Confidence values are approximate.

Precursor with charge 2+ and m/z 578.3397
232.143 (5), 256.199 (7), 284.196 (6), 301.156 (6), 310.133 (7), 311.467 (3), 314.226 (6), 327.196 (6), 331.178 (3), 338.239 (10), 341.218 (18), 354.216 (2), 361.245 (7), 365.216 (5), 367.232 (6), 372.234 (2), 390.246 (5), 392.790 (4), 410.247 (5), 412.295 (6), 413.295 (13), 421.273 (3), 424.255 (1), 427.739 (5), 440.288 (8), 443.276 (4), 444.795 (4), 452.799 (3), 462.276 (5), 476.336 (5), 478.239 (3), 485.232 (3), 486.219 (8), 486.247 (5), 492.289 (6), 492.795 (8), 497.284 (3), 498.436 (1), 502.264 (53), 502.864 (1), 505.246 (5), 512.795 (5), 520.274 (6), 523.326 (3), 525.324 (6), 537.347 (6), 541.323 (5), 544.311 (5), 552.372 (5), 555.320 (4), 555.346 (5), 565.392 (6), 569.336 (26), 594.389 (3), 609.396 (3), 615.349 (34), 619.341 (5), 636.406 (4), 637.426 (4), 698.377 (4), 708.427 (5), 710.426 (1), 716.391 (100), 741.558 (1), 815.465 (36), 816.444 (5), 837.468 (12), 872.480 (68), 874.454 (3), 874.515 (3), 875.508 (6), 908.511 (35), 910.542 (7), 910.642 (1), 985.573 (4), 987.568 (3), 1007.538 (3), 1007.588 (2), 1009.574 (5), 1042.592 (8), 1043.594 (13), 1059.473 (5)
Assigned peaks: 502.264 = y4+, 615.349 = y5+, 716.391 = y6+, 815.465 = y7+, 872.480 = y8+, 985.573 = y9+, 1042.592 = y10+, 284.196 = b3+, 341.218 = b4+, 440.288 = b5+, 485.232 = y4-NH3+, 698.377 = y6-H2O+, 427.739 = y8-H2O++, 512.795 = y10-H2O++, 523.326 = b6-H2O+, 636.406 = b7-H2O+, 256.199 = a3+, 412.295 = a5+, 569.336 = parent-H2O++
Likeliest peptide: LGLGVTIPETR
Certainty: firm, 99%
Alternatives: nothing close
Mods: none
Explained intensity: 54%
Bond coverage: 7 of 10
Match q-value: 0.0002
From protein: Chemotaxis protein cheW (CCNA_00803, A0A0H3C4M8)
Position in protein: 68-78
Protein's organism: Caulobacter vibrioides
Stretches of unproven order: P8-R11
Further peaks fit a co-eluting peptide: FVAEAYILTK, charge 2, m/z 577.83; its peaks: 361.245 = y3+, 708.427 = y6+, 837.468 = y7+, 908.511 = y8+

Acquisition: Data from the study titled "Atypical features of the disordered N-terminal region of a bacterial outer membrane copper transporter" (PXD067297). The sample material stems from Caulobacter vibrioides NA1000. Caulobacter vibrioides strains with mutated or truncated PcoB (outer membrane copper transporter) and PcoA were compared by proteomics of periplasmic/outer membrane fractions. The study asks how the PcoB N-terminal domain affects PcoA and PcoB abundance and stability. Conditions of this sample: strain: NA1000; medium: PYE. The peptides come from proteins digested with trypsin. What were the spectra measured on? timsTOF Pro.